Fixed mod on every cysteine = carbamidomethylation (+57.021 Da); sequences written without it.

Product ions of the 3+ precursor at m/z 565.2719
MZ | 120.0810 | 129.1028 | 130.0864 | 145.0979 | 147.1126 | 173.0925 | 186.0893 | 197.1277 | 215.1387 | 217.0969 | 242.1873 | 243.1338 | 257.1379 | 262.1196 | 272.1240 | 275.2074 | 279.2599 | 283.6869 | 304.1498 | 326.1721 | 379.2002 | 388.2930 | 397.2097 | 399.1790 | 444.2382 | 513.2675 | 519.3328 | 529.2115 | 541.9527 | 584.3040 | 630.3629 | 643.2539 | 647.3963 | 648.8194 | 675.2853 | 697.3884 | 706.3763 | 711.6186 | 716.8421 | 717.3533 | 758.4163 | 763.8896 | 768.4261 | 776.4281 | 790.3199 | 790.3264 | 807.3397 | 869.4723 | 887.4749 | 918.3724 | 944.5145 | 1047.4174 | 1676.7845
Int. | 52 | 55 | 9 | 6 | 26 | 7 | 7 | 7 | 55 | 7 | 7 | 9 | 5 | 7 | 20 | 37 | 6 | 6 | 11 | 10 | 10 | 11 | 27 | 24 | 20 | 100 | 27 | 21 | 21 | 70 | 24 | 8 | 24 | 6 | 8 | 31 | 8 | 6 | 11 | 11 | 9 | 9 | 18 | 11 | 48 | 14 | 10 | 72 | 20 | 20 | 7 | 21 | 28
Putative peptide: FNHFEDQEQMIKK - 0.99
Mods: none; Molecular formula: C75H112N20O23S; Theoretical neutral mass: 1692.7930 Da; From protein: Alpha-2-macroglobulin receptor-associated protein (LOC113496681, A0A7E5VTW7); Location: 322-334; Organism: Trichoplusia ni; Observed mass: 1692.794 Da; Residues the ladder does not order: F1-N2, F4-E5
Ions assigned: 120.0810 is immonium F, 129.1028 is y1-H2O, 130.0864 is y1-NH3, 147.1126 is y1, 262.1196 is b2, 275.2074 is y2, 388.2930 is y3, 399.1790 is b3, 444.2382 is y7-NH3++, 519.3328 is y4, 529.2115 is b4-NH3, 630.3629 is y5-NH3, 647.3963 is y5, 675.2853 is b5, 716.8421 is y11++, 758.4163 is y6-H2O, 776.4281 is y6, 790.3199 is b6, 887.4749 is y7-NH3, 918.3724 is b7, 1047.4174 is b8

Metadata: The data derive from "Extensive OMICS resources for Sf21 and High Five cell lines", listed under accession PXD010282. The study covers Spodoptera frugiperda and Trichoplusia ni. Sample details: strain: High Five; material: cells; extract: tryptic peptides, high pH reversed-phase prefractionated; method: MaxQuant Andromeda peak list, HCD FTMS. The enzyme used for digestion was trypsin. Note that fragments of known charge are reported as if singly charged.